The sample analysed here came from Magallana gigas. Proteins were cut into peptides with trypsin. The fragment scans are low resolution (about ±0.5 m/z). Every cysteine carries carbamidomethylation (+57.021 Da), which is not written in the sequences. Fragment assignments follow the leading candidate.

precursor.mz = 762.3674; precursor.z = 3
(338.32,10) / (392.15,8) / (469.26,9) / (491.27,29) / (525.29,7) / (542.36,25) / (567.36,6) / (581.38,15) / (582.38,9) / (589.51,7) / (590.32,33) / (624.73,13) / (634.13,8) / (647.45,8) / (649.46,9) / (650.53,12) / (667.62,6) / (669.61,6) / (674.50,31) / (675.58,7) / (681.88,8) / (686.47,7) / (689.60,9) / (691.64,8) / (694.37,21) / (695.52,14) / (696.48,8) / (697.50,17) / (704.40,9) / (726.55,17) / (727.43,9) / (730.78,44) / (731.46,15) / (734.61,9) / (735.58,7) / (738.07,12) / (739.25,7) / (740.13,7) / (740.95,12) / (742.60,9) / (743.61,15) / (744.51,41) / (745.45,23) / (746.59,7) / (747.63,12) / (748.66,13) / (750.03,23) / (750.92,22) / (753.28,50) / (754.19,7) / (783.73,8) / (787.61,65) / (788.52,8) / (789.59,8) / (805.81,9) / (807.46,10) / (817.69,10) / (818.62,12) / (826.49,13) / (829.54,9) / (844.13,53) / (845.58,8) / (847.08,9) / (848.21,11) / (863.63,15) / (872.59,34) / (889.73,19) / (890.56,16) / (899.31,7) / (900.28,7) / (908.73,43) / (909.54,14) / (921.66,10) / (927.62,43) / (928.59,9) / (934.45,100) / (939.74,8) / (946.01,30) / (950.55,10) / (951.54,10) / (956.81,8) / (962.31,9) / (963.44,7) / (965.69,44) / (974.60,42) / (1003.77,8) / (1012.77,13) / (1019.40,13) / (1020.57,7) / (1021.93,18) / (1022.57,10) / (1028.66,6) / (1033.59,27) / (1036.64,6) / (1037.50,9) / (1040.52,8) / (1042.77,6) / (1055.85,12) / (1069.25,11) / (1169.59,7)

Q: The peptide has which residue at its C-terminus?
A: Arginine, i.e. R.

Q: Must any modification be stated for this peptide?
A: The answer is no.

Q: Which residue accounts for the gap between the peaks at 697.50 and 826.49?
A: Measured gap 128.99 versus residue mass 129.04: a match to glutamate (E).

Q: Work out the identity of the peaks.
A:
338.32 → y2 +YR
469.26 → y3 +M
697.50 → y5 +DI
826.49 → y6 +E
927.62 → y7 +T
1040.52 → y8 +L
1169.59 → y9 +E
872.59 → y14(2+)
542.36 → b5
889.73 → b8 +SME
730.78 → b13(2+)
974.60 → b17(2+)
742.60 → b7-H2O
965.69 → b17-H2O(2+)
928.59 → y7 iso1

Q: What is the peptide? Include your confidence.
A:
#1 SLQNVSMENIELTEDIMYR, 0.99

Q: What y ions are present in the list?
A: y2, y3, y5, y6, y7, y8, y9 and y14.

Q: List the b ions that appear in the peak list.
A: b5, b8, b13 and b17.

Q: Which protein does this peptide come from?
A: 28S ribosomal protein S27, mitochondrial (A0A8W8ICR8), residues 78 to 96.